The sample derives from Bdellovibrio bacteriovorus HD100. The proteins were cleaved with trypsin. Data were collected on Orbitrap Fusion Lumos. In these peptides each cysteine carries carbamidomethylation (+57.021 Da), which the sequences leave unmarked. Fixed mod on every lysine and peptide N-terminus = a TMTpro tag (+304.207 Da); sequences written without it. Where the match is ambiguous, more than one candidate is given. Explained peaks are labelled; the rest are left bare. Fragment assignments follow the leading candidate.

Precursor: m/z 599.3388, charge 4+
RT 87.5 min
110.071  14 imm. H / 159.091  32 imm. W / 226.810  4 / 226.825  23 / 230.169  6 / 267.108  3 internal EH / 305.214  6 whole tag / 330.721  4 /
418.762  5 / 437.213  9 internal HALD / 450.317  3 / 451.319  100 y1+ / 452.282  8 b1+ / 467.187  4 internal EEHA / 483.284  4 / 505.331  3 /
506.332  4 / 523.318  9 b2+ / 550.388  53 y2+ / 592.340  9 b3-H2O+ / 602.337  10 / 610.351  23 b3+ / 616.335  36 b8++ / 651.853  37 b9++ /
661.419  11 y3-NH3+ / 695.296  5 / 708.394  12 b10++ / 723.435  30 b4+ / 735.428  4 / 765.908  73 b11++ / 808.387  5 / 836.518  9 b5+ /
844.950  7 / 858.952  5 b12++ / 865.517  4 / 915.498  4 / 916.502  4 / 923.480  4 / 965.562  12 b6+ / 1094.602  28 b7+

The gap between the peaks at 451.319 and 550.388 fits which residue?
That is a gap of 99.069, so it matches valine (V) (residue mass 99.068).

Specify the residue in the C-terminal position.
It is lysine (K).

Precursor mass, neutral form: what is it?
With 1.00728 as the proton mass, (m/z − 1.00728) × 4 = 2393.326 Da.

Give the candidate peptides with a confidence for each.
- FASLIEEHALDWQVK: 0.99

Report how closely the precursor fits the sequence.
Error in ppm: +0.9 (calculated m/z 599.3383).

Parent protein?
Cytosol aminopeptidase (pepA, Q6MK58), residues 51 to 65.

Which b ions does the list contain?
b1, b2, b3, b4, b5, b6, b7, b8, b9, b10, b11 and b12.